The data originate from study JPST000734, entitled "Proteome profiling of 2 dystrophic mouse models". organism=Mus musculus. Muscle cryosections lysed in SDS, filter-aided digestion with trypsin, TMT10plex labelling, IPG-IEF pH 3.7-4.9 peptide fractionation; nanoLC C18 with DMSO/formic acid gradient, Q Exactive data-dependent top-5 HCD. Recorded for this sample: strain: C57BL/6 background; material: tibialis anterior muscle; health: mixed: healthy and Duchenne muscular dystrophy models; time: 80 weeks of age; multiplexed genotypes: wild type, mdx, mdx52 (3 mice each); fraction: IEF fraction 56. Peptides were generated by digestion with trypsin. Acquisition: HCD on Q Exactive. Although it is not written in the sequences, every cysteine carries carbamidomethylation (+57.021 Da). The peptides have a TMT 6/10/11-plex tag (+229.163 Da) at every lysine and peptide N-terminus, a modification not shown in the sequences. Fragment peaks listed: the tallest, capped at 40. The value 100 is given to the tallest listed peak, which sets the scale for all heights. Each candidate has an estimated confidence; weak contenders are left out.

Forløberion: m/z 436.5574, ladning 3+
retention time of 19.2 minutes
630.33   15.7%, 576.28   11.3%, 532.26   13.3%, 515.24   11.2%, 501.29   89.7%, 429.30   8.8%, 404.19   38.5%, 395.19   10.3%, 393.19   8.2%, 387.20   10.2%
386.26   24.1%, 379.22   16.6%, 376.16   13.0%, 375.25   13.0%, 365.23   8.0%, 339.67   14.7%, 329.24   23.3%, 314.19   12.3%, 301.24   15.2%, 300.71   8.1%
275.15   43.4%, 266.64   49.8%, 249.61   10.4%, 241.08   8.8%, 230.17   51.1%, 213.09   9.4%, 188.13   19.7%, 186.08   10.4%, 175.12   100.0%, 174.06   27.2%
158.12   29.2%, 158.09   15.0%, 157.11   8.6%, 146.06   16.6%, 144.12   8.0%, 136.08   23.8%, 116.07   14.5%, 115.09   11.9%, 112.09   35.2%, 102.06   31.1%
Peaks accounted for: 175.12 y1 | 275.15 y3++ | 339.67 y4++ | 404.19 y5++ | 329.24 b1 | 386.26 b2 | 501.29 b3 | 630.33 b4 | 157.11 y1-H2O | 158.09 y1-NH3 | 314.19 y2-NH3 | 532.26 y3-NH3 | 266.64 y3-NH3++ | 395.19 y5-H2O++ | 301.24 a1 | 102.06 imm E | 112.09 imm R-NH3 | 230.17 intact tag
Possible sequences: {"VGDEEW[Dioxidation]RR": "90%"}
PTMs: dioxidation on W6
Theoretical neutral mass: 1306.6469 Da
Error: +2.7 ppm
Explained intensity: 66%
Bonds covered: 6 of 7
Protein match: Titin (Ttn, A2ASS6)
Location: 18943-18950
Protein's organism: Mus musculus
Measured neutral mass: 1306.650 Da
Order not fixed by the main ion series: W6-R7